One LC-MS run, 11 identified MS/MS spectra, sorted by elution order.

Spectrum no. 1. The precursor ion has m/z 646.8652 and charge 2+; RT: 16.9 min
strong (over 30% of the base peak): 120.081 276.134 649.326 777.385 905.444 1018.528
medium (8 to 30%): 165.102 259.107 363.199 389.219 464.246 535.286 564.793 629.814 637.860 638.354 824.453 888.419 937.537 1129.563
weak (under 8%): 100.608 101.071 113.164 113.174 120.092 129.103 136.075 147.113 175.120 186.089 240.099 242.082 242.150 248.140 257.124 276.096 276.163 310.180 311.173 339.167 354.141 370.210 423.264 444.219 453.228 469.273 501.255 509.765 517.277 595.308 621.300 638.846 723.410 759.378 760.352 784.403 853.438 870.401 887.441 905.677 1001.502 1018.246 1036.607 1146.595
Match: QGAVITKGDLYK
Conf.: confident
Competing matches: nothing close
Calculated mass: 1291.7136 Da
Intensity explained: 17%
Neutral mass: 1291.716 Da
Annotated peaks: 638.354 -> precursor-NH3^2 | 637.860 -> precursor-H2O^2 | 824.453 -> y7 | 937.537 -> y8 | 257.124 -> b3 | 595.308 -> y5 | 147.113 -> y1 | 129.103 -> y1-H2O | 1036.607 -> y9 | 186.089 -> b2 | 469.273 -> b5 | 1146.595 -> b11 | 310.180 -> y2 | 723.410 -> y6 | 101.071 -> a1 | 853.438 -> b9-NH3 | 240.099 -> b3-NH3 | 423.264 -> y3 | 339.167 -> b4-NH3 | 136.075 -> immonium Y
Further peaks fit a co-eluting peptide: FQIQQNATSTR, 2+, precursor 647.33. Ions: 175.120 -> y1 | 276.134 -> b2 | 363.199 -> y3 | 389.219 -> b3 | 464.246 -> y4 | 517.277 -> b4 | 535.286 -> y5 | 649.326 -> y6 | 759.378 -> b6 | 777.385 -> y7 | 905.444 -> y8 | 1018.528 -> y9

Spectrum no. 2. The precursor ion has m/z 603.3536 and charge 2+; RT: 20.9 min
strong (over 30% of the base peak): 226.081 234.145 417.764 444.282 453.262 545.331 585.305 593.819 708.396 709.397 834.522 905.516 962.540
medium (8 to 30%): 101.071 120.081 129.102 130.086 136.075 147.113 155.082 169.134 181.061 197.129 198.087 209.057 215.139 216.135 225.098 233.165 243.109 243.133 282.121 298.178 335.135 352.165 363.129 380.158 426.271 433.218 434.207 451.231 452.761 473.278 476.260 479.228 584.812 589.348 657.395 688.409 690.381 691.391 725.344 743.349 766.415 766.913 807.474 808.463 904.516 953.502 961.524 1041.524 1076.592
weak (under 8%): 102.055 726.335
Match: ELEPGHALIVK
Conf.: probable
Competing matches: nothing close
Calculated mass: 1204.6816 Da
Intensity explained: 14%
Neutral mass: 1204.693 Da
Annotated peaks: 834.522 -> y8 | 417.764 -> y8^2 | 147.113 -> y1 | 215.139 -> a2 | 129.102 -> y1-H2O | 130.086 -> y1-NH3 | 243.133 -> b2 | 473.278 -> y9-H2O^2 | 102.055 -> a1
Further peaks fit a co-eluting peptide: QNGPVYTPLSK, 2+, precursor 602.32. Ions: 234.145 -> y2 | 243.109 -> b2 | 444.282 -> y4 | 545.331 -> y5 | 708.396 -> y6 | 904.516 -> y8

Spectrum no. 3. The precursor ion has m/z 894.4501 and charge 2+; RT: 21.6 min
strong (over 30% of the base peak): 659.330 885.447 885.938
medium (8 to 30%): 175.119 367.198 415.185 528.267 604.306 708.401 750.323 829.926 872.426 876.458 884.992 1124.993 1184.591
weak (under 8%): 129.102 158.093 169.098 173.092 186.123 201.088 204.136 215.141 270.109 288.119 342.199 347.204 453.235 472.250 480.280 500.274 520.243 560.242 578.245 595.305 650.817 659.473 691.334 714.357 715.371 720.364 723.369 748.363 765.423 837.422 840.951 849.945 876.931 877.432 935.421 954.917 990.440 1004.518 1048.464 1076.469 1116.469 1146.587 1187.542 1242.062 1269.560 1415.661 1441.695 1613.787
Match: ELLDIRNNTDQEATR
Conf.: probable
Competing matches: nothing close
Calculated mass: 1786.8810 Da
Intensity explained: 56%
Neutral mass: 1786.886 Da
Annotated peaks: 659.330 -> y11^2 | 885.447 -> precursor-H2O^2 | 885.938 -> precursor-NH3^2 | 1184.591 -> b10 | 604.306 -> y5 | 175.119 -> y1 | 829.926 -> y14^2 | 1048.464 -> y9 | 347.204 -> y3 | 650.817 -> y11-NH3^2 | 1441.695 -> b12 | 748.363 -> b13-NH3^2 | 453.235 -> b4-H2O | 1415.661 -> y12-NH3 | 201.088 -> internal-EA | 1187.542 -> y10-NH3 | 158.093 -> y1-NH3 | 215.141 -> a2 | 1613.787 -> b14 | 173.092 -> internal-AT

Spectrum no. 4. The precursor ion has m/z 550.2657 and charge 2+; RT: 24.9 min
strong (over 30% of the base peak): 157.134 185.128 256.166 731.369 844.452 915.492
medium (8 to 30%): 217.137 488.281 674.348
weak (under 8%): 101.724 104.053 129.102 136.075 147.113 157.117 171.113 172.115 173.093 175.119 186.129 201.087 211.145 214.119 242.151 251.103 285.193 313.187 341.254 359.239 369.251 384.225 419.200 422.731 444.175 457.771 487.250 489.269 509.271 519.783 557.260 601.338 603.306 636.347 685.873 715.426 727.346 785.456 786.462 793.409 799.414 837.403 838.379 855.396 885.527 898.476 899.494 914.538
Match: MIQSMTGFGK
Conf.: probable
Competing matches: nothing close
Calculated mass: 1098.5202 Da
Intensity explained: 7%
Neutral mass: 1098.517 Da
Annotated peaks: 217.137 -> a2 | 855.396 -> y8 | 727.346 -> y7 | 419.200 -> y8-H2O^2 | 838.379 -> y8-NH3 | 129.102 -> y1-H2O | 509.271 -> y5 | 837.403 -> y8-H2O | 104.053 -> immonium M | 147.113 -> y1

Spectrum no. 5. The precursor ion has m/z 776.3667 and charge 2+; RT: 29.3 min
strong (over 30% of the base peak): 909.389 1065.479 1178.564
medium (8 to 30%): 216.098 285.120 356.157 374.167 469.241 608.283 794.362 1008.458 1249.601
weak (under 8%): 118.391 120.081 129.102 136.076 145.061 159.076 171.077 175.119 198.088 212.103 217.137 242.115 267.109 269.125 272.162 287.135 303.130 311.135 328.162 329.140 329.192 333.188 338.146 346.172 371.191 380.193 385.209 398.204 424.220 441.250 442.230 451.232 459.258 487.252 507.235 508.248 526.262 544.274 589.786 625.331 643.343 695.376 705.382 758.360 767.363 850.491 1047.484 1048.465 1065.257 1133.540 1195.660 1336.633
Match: SGASALGVDWTC[+71.0371]SAR
Conf.: probable
Competing matches: nothing close
Neutral mass: 1550.719 Da
Annotated peaks: 1065.479 -> y9 | 909.389 -> y7 | 1178.564 -> y10 | 794.362 -> y6 | 356.157 -> b5-H2O | 1008.458 -> y8 | 374.167 -> b5 | 285.120 -> b4-H2O | 1249.601 -> y11 | 608.283 -> y5 | 216.098 -> b3 | 469.241 -> b6-H2O | 487.252 -> b6 | 507.235 -> y4 | 145.061 -> b2 | 303.130 -> b4 | 526.262 -> b7-H2O | 459.258 -> a6 | 1336.633 -> y12 | 346.172 -> a5 | 175.119 -> y1 | 159.076 -> internal-AS | 333.188 -> y3 | 544.274 -> b7 | 767.363 -> precursor-H2O^2 | 589.786 -> y10^2 | 625.331 -> b8-H2O | 198.088 -> b3-H2O | 287.135 -> internal-GASA | 643.343 -> b8 | 272.162 -> internal-SAL | 385.209 -> internal-LGVD

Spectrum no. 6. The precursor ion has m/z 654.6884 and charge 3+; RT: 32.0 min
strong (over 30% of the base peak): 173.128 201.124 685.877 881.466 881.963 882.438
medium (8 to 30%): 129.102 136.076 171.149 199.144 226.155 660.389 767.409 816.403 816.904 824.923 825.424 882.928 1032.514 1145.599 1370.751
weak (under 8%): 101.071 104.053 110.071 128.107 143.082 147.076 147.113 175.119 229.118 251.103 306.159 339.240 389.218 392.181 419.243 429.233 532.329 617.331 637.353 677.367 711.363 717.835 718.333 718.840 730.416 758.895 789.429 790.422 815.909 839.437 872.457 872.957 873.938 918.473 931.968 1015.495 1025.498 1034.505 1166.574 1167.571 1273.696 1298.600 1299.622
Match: TVIDYPKINEEQLIMR
Conf.: confident
Competing matches: nothing close
Calculated mass: 1961.0292 Da
Intensity explained: 76%
Neutral mass: 1961.043 Da
Annotated peaks: 173.128 -> a2 | 685.877 -> y11^2 | 881.963 -> y14^2+i | 881.466 -> y14^2 | 201.124 -> b2 | 767.409 -> y12^2 | 1032.514 -> y8 | 1145.599 -> y9 | 226.155 -> internal-PK | 816.904 -> y13-NH3^2+i | 825.424 -> y13^2+i | 824.923 -> y13^2 | 136.076 -> immonium Y | 816.403 -> y13-NH3^2 | 1370.751 -> y11 | 660.389 -> y5 | 789.429 -> y6 | 101.071 -> immonium Q | 637.353 -> y10^2 | 419.243 -> y3 | 1273.696 -> y10 | 872.957 -> y14-NH3^2 | 229.118 -> internal-ID | 532.329 -> y4 | 175.119 -> y1 | 918.473 -> y7 | 306.159 -> y2 | 677.367 -> y11-NH3^2 | 104.053 -> immonium M | 339.240 -> internal-PKI | 389.218 -> internal-YPK | 711.363 -> internal-PKINEE | 872.457 -> y14-H2O^2 | 758.895 -> y12-NH3^2 | 1015.495 -> y8-NH3 | 392.181 -> internal-IDY | 429.233 -> b4

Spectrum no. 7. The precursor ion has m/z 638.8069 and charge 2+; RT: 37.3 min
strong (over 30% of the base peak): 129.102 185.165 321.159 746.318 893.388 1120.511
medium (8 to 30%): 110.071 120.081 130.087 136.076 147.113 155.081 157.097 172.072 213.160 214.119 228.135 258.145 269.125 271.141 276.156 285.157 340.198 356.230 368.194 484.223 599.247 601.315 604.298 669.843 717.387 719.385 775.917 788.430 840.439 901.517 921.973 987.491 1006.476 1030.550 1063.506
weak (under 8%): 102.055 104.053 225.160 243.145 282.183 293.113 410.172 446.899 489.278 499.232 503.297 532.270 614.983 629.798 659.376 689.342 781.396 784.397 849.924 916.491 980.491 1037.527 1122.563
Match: GVGGLFFDYC[+71.0371]K
Conf.: probable
Competing matches: nothing close
Neutral mass: 1275.599 Da
Annotated peaks: 129.102 -> a2 | 893.388 -> y6 | 1120.511 -> y9 | 746.318 -> y5 | 321.159 -> y2 | 157.097 -> b2 | 484.223 -> y3 | 599.247 -> y4 | 120.081 -> immonium F | 147.113 -> y1 | 136.076 -> immonium Y | 271.141 -> b4 | 1006.476 -> y7 | 228.135 -> internal-GGL | 214.119 -> b3 | 130.087 -> y1-NH3 | 410.172 -> internal-FFD | 629.798 -> precursor-H2O^2 | 243.145 -> a4
Further peaks fit a co-eluting peptide: QESEKNAVEIALDNLSR, 3+, precursor 639.33. Ions: 489.278 -> y4 | 717.387 -> y6 | 788.430 -> y7 | 901.517 -> y8 | 1030.550 -> y9

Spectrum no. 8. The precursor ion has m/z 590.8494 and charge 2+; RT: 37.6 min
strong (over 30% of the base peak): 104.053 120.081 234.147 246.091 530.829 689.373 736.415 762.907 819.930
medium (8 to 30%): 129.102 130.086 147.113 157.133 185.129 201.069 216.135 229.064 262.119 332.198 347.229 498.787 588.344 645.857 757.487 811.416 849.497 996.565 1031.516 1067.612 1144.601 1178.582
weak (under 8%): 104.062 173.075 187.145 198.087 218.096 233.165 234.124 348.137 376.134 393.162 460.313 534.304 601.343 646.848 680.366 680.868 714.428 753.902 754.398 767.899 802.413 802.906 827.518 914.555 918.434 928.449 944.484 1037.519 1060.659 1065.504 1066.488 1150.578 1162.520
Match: IAFLGWAFKK
Conf.: confident
Competing matches: nothing close
Calculated mass: 1179.6805 Da
Intensity explained: 24%
Neutral mass: 1179.684 Da
Annotated peaks: 120.081 -> immonium F | 736.415 -> y6 | 147.113 -> y1 | 129.102 -> y1-H2O | 996.565 -> y8 | 849.497 -> y7 | 185.129 -> b2 | 1067.612 -> y9 | 130.086 -> y1-NH3 | 498.787 -> y8^2 | 332.198 -> b3 | 157.133 -> a2 | 534.304 -> y9^2
Further peaks fit a co-eluting peptide: MNFSDDFRPSLLLSK, 3+, precursor 590.64. Ions: 234.147 -> y2 | 246.091 -> b2 | 347.229 -> y3 | 393.162 -> b3 | 460.313 -> y4 | 757.487 -> y7 | 1060.659 -> y9

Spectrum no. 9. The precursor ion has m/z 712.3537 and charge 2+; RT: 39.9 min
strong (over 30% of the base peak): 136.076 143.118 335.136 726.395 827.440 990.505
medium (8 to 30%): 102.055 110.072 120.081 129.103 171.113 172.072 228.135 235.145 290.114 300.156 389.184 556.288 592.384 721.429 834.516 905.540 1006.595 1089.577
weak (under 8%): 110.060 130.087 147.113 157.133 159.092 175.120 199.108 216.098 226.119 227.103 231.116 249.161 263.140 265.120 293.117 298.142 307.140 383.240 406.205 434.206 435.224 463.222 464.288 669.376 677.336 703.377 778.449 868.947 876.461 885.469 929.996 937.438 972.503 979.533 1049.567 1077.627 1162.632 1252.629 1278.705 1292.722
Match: GNYVYTGISFFR
Conf.: confident
Competing matches: nothing close
Calculated mass: 1422.6932 Da
Intensity explained: 60%
Neutral mass: 1422.693 Da
Annotated peaks: 990.505 -> y8 | 136.076 -> immonium Y | 335.136 -> b3 | 827.440 -> y7 | 143.118 -> internal-GI-CO | 726.395 -> y6 | 1089.577 -> y9 | 172.072 -> b2 | 171.113 -> internal-GI | 120.081 -> immonium F | 556.288 -> y4 | 235.145 -> internal-YV-CO | 175.120 -> y1 | 434.206 -> b4 | 265.120 -> internal-YT | 972.503 -> y8-H2O | 307.140 -> a3 | 263.140 -> internal-YV | 937.438 -> b9-H2O | 435.224 -> internal-YTGI | 669.376 -> y5 | 1252.629 -> y10

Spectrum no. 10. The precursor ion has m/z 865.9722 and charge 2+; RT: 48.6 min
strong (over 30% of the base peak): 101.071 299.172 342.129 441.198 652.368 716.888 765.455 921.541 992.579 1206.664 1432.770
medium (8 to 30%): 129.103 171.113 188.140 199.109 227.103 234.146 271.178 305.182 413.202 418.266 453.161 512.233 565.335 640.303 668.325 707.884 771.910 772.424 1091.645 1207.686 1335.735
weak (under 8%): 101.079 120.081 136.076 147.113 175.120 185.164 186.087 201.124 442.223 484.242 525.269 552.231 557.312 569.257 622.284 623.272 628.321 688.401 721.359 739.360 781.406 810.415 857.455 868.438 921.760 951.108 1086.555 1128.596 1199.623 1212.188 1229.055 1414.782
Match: LGQPEDVAGVISFLASK
Conf.: confident
Competing matches: nothing close
Calculated mass: 1729.9251 Da
Intensity explained: 80%
Neutral mass: 1729.930 Da
Annotated peaks: 1432.770 -> y14 | 716.888 -> y14^2 | 992.579 -> y10 | 921.541 -> y9 | 101.071 -> immonium Q | 765.455 -> y7 | 299.172 -> b3 | 1206.664 -> y12 | 342.129 -> internal-PED | 652.368 -> y6 | 441.198 -> internal-PEDV | 771.910 -> y15-H2O^2 | 1091.645 -> y11 | 227.103 -> internal-PE | 171.113 -> b2 | 512.233 -> internal-PEDVA | 418.266 -> y4 | 271.178 -> a3 | 305.182 -> y3 | 234.146 -> y2 | 129.103 -> y1-H2O | 707.884 -> y14-H2O^2 | 565.335 -> y5 | 199.109 -> internal-PE-CO | 739.360 -> b7 | 147.113 -> y1 | 201.124 -> internal-IS | 623.272 -> b6-NH3 | 857.455 -> precursor-NH3^2 | 120.081 -> immonium F | 622.284 -> b6-H2O | 186.087 -> internal-GQ | 569.257 -> internal-PEDVAG | 525.269 -> b5 | 721.359 -> b7-H2O

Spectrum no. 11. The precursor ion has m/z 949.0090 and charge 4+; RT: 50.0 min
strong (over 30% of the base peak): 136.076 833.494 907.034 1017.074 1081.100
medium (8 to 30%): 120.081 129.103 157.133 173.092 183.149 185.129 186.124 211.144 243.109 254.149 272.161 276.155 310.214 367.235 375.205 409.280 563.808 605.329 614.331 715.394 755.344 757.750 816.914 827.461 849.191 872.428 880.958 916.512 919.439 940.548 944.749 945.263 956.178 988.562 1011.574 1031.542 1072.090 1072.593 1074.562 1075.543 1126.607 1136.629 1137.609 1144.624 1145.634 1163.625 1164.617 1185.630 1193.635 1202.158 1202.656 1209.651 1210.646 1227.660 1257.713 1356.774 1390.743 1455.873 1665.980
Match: ALSLANKELADTYNQQGYFPLVVLLDGDKNILEK
Conf.: confident
Competing matches: nothing close
Calculated mass: 3791.9986 Da
Intensity explained: 80%
Neutral mass: 3792.007 Da
Annotated peaks: 1017.074 -> y18^2 | 833.494 -> y15^2 | 136.076 -> immonium Y | 1081.100 -> y19^2 | 907.034 -> y16^2 | 1356.774 -> y12 | 988.562 -> y17^2 | 1145.634 -> y10+i | 614.331 -> b12^2 | 1257.713 -> y11 | 940.548 -> b9 | 1144.624 -> y10 | 157.133 -> a2 | 816.914 -> b15^2 | 1126.607 -> b11 | 1136.629 -> y20-NH3^2 | 185.129 -> b2 | 272.161 -> b3 | 1011.574 -> b10 | 1031.542 -> y9 | 120.081 -> immonium F | 1227.660 -> b12 | 916.512 -> y8 | 1072.593 -> y19-NH3^2 | 1202.656 -> y21^2+i | 827.461 -> b8 | 1665.980 -> y15 | 211.144 -> internal-PL | 243.109 -> internal-NQ | 944.749 -> precursor-NH3^4 | 276.155 -> y2 | 1193.635 -> y21-NH3^2 | 310.214 -> internal-PLV | 1210.646 -> b12-NH3 | 563.808 -> b11^2 | 1209.651 -> b12-H2O | 1202.158 -> y21^2 | 872.428 -> b16-NH3^2 | 605.329 -> b12-H2O^2 | 1390.743 -> b13 | 129.103 -> y1-H2O | 183.149 -> internal-PL-CO | 367.235 -> b4-H2O | 409.280 -> internal-PLVV | 254.149 -> b3-H2O | 880.958 -> b16^2 | 1072.090 -> y19-H2O^2

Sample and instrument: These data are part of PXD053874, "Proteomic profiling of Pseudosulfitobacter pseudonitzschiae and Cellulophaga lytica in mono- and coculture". Species listed for the study: Cellulophaga lytica and Pseudosulfitobacter pseudonitzschiae. Experimental condition: material: cells from agar colonies; medium: RMAR agar (1.2% agar). Protein digestion was performed with trypsin. Note that the data were acquired on Orbitrap Exploris 480 with HCD fragmentation.